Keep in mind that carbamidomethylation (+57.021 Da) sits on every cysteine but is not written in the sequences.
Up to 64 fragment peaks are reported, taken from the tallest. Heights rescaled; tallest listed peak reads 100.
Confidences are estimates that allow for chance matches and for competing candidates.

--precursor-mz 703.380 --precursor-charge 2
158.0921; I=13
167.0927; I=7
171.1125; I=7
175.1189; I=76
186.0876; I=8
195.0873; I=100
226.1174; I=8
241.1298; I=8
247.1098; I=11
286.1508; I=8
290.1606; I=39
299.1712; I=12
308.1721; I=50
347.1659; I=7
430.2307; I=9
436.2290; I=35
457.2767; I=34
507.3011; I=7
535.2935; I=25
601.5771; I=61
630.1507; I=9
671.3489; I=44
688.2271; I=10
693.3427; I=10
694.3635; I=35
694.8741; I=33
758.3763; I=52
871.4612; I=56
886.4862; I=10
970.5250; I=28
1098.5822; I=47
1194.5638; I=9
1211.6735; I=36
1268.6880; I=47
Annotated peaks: 175.1189 [y1] | 347.1659 [y3] | 671.3489 [y6] | 758.3763 [y7] | 871.4612 [y8] | 970.5250 [y9] | 1098.5822 [y10] | 1211.6735 [y11] | 1268.6880 [y12] | 195.0873 [b2] | 308.1721 [b3] | 436.2290 [b4] | 535.2935 [b5] | 158.0921 [y1-NH3] | 290.1606 [b3-H2O] | 167.0927 [a2] | 507.3011 [a5] | 694.3635 [p-H2O++] | 694.8741 [p-NH3++] | 171.1125 [GI internal] | 226.1174 [PQ internal] | 299.1712 [GIQ internal]
Best candidate: HGIQVLSPQVGDR
Chance of being right: 0.99
Mods: none | Molecular formula: C60H100N20O19 | Intensity explained: 80% | Precursor neutral mass: 1404.745 Da

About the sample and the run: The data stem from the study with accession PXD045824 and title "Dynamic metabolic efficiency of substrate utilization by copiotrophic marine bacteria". The study's record names Alteromonas macleodii and Ruegeria pomeroyi DSS-3. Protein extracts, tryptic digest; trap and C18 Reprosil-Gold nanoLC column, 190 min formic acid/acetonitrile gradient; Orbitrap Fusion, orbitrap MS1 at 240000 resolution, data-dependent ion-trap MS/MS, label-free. Experimental condition: strain: DSS-3; material: cells; medium: acetate. Enzyme: trypsin. Data acquired on Orbitrap Fusion.